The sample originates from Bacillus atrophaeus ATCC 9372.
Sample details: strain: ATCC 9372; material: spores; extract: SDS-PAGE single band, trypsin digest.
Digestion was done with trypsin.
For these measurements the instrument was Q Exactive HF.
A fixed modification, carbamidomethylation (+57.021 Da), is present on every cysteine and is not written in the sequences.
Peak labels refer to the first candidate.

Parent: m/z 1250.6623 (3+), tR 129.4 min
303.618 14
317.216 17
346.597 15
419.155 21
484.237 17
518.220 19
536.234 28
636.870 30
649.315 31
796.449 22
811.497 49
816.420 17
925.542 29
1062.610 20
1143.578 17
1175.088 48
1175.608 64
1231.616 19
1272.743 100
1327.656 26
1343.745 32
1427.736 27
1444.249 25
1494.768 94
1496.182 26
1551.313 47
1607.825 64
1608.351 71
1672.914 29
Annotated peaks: 317.216 (y3), 811.497 (y8), 925.542 (y9), 1062.610 (y10), 1272.743 (y12), 636.870 (y12²⁺), 1343.745 (y13), 1672.914 (y16), 1444.249 (y26²⁺), 1494.768 (y27²⁺), 1551.313 (y28²⁺), 536.234 (b5), 649.315 (b6), 419.155 (b4-H2O), 518.220 (b5-H2O)
Hits:
* FSDSVLLTDEMINEIEKISELAPLHNPANIVGIK	90%
Bond coverage: 11 of 33
From protein: Acetate kinase (ackA, A0ABN3ZCA5)
Precursor neutral mass: 3748.965 Da
Order not fixed by the main ion series: F1-V5, D9-I18, S19-L21, P23-L24, P27-V31, G32-K34